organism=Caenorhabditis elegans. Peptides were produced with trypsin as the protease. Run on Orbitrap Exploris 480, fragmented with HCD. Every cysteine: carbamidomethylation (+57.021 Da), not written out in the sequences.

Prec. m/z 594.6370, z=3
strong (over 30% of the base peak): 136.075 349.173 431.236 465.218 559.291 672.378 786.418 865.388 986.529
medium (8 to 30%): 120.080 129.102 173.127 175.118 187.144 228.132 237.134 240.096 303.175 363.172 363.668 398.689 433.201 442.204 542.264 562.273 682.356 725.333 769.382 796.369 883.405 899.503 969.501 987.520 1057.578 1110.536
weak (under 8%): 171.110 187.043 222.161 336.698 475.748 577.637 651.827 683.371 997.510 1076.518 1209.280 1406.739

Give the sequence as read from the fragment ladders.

The neutral mass of the precursor (m/z 594.6370, 3+) is 1780.889 Da.

With water plus a proton (19.018) as the starting point, the y ladder from the C-terminus reads:
y1 175.118: +156.100 = R
y2 303.175: +128.057 = Q
y3 431.236: +128.061 = Q
y4 559.291: +128.055 = Q
y5 672.378: +113.087 = L/I
y6 786.418: +114.040 = N
y7 899.503: +113.085 = L/I
y8 986.529: +87.026 = S
y9 1057.578: +71.049 = A
From: last y ion; to: whole peptide (MH+); difference: 724.32 = an unassigned stretch

The b ladder begins at 1.007 (a proton) and is read from the N-terminus:
b2 237.134: +236.127 = a gap consistent with H + V
b4 465.218: +228.084 = a gap consistent with M + P, or N + N
b5 562.273: +97.055 = P
b6 725.333: +163.060 = Y
b7 796.369: +71.036 = A
b8 883.405: +87.036 = S
b10 1110.536: +227.131 = a gap consistent with A + R, or L/I + N, or Q + V

Reading, N- to C-terminus: [236.127][228.084]PYASLNLQQQR (unresolved stretches are given as masses). L stands for leucine or isoleucine, which have the same mass.

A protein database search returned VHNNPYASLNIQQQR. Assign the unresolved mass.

236.127 Da is VH, whose residues add up to 236.127.
228.084 Da is NN, whose residues add up to 228.086.
The whole peptide comes to 1780.897 Da, against 1780.889 measured.

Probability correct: 99%
Peak identities:
786.418  y6
559.291  y4
465.218  b4
136.075  Y immonium
672.378  y5
865.388  b8-H2O
431.236  y3
986.529  y8
883.405  b8
562.273  b5
796.369  b7
175.118  y1
237.134  b2
1057.578  y9
769.382  y6-NH3
1110.536  b10
725.333  b6
899.503  y7
433.201  b8-H2O++
542.264  y4-NH3
303.175  y2
969.501  y8-NH3
228.132  internal LN
363.172  b6++
442.204  b8++
398.689  b7++
336.698  y5++